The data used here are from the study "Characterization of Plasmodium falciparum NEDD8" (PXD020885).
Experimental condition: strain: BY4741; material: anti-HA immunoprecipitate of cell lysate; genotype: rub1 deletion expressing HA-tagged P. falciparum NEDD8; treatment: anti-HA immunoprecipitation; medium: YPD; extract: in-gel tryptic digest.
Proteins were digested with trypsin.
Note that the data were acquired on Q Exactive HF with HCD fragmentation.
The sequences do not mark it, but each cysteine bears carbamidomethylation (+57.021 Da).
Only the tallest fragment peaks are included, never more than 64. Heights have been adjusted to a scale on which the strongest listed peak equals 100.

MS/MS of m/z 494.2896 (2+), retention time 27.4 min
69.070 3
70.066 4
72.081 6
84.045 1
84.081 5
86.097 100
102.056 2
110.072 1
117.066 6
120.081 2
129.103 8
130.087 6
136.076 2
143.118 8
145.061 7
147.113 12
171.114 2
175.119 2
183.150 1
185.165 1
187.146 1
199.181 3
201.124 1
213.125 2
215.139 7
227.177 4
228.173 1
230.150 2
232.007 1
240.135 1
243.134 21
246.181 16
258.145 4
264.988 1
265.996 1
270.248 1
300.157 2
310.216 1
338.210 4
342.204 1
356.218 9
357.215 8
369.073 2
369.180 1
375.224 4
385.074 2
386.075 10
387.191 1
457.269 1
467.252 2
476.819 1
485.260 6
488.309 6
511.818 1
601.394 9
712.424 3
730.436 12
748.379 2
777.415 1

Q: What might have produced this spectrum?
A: SGIELLEVK
Certainty: 0.99

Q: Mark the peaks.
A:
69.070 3 ?
70.066 4 ?
72.081 6 imm V
84.045 1 imm E-H2O
84.081 5 imm K-NH3
86.097 100 imm L/I
102.056 2 imm E
110.072 1 ?
117.066 6 a2
120.081 2 ?
129.103 8 y1-H2O
130.087 6 y1-NH3
136.076 2 ?
143.118 8 GI-CO internal
145.061 7 b2
147.113 12 y1
171.114 2 GI internal
175.119 2 ?
183.150 1 ?
185.165 1 ?
187.146 1 ?
199.181 3 LL-CO internal
201.124 1 ?
213.125 2 ?
215.139 7 IE-CO internal
227.177 4 LL internal
228.173 1 y2-H2O
230.150 2 a3
232.007 1 ?
240.135 1 b3-H2O
243.134 21 IE internal
246.181 16 y2
258.145 4 b3
264.988 1 ?
265.996 1 ?
270.248 1 ?
300.157 2 GIE internal
310.216 1 ?
338.210 4 IEL-H2O internal
342.204 1 LEV internal
356.218 9 IEL internal
357.215 8 y3-H2O
369.073 2 ?
369.180 1 b4-H2O
375.224 4 y3
385.074 2 ?
386.075 10 ?
387.191 1 b4
457.269 1 ?
467.252 2 ?
476.819 1 ?
485.260 6 ELLE internal
488.309 6 y4
511.818 1 ?
601.394 9 y5
712.424 3 y6-H2O
730.436 12 y6
748.379 2 ?
777.415 1 ?